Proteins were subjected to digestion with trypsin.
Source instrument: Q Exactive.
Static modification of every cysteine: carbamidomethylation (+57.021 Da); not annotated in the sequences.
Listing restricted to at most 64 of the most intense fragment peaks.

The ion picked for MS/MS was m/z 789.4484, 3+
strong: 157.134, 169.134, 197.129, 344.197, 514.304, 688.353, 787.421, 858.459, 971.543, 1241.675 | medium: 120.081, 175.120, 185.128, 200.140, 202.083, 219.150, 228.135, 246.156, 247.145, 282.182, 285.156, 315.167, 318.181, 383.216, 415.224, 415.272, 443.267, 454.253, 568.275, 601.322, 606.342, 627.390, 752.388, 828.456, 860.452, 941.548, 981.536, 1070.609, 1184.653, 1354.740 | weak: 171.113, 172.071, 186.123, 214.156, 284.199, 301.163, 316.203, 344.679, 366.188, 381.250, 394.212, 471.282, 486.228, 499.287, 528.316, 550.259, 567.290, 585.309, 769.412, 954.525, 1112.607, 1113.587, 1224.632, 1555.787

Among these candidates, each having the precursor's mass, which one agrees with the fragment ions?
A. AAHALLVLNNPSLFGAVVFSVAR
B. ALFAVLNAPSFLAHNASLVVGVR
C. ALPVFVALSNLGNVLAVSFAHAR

C fits best.

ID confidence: high
Peak labels:
| m/z | ion |
|---|---|
| 120.081 | imm. F |
| 157.134 | a2 |
| 169.134 | int PV-CO |
| 171.113 | int VA |
| 172.071 | int GN |
| 175.120 | y1 |
| 185.128 | b2 |
| 197.129 | int PV |
| 200.140 | int NL-CO |
| 202.083 | int SN |
| 219.150 | int VF-CO |
| 228.135 | int NL |
| 246.156 | y2 |
| 247.145 | int VF |
| 282.182 | b3 |
| 284.199 | int VAL |
| 285.156 | int NLG |
| 301.163 | y5²⁺ |
| 315.167 | int LSN |
| 318.181 | int FVA |
| 344.197 | int PVF |
| 344.679 | y6²⁺ |
| 366.188 | y3-NH3 |
| 381.250 | b4 |
| 383.216 | y3 |
| 394.212 | y7²⁺ |
| 443.267 | int PVFV |
| 454.253 | y4 |
| 514.304 | int PVFVA |
| 528.316 | b5 |
| 601.322 | y5 |
| 627.390 | b6 |
| 688.353 | y6 |
| 769.412 | y7-H2O |
| 787.421 | y7 |
| 858.459 | y8 |
| 954.525 | y9-NH3 |
| 971.543 | y9 |
| 1070.609 | y10 |
| 1184.653 | y11 |
| 1224.632 | y12-NH3 |
| 1241.675 | y12 |
| 1354.740 | y13 |